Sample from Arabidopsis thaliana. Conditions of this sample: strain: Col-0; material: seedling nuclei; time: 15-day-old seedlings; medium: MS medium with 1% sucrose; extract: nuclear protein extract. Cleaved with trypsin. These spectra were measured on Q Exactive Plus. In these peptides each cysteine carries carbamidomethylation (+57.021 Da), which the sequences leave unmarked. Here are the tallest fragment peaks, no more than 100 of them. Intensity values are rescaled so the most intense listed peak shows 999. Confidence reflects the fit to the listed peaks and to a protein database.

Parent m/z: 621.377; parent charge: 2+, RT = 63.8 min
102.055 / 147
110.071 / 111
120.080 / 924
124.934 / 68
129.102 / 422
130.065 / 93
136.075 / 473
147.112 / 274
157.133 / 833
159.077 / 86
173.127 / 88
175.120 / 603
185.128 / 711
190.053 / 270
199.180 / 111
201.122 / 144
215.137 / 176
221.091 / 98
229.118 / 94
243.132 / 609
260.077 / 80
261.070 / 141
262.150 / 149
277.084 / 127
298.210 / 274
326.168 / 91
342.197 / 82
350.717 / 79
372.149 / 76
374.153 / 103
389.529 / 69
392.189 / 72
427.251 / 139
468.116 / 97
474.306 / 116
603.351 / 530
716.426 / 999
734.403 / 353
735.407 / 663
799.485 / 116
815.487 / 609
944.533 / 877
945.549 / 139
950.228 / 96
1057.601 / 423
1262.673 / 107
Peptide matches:
1) ALIEVLEVLSR	very strong
Modifications: none
Monoisotopic mass: 1240.7391 Da
Matched intensity: 58%
Bonds covered: 8 of 10
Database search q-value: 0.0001
Precursor neutral mass: 1240.739 Da
Assigned peaks:
ion	m/z
Imm-E	102.055
a2	157.133
LS-28 internal	173.127
y1	175.120
b2	185.128
LS internal	201.122
IE-28 internal	215.137
EV internal	229.118
IE internal	243.132
y2	262.150
b3	298.210
b4	427.251
y4	474.306
y5	603.351
y6	716.426
y7	815.487
y8	944.533
y9	1057.601